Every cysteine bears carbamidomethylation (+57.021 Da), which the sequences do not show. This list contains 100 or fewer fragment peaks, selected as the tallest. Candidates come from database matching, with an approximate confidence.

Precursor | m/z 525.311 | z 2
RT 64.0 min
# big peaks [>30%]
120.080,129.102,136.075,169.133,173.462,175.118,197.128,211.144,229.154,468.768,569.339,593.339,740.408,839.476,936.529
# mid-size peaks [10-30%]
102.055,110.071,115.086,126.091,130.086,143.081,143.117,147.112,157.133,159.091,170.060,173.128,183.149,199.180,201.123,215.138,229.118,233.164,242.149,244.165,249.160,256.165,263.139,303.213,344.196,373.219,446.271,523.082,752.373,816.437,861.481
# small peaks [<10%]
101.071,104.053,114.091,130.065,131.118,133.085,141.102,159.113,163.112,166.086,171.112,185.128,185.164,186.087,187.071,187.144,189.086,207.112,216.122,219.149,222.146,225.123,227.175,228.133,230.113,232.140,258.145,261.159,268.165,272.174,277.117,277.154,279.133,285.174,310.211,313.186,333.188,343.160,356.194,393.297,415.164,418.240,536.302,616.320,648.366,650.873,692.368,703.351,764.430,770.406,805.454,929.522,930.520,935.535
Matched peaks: y6 740.408; imm(F) 120.080; y8(2+) 468.768; y7 839.476; y1 175.118; b2 211.144; y5 593.339; y8 936.529; a2 183.149; internal-PVF 344.196; y4 446.271; b3 310.211; y2 232.140; y3 333.188
Suggested sequence: IPVFFLTGR
Match confidence: confident
Mods: none; Molecular formula: C52H80N12O11; Share of listed intensity explained: 28%; Cleavages seen: 8 of 8; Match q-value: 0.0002

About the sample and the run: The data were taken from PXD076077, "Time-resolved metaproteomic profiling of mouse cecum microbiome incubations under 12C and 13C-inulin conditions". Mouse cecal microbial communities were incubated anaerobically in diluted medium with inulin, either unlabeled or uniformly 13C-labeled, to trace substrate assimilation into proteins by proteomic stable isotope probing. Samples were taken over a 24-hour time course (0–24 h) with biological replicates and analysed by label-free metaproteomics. Digestion protease: trypsin. MS/MS on Orbitrap Fusion, fragmentation by HCD.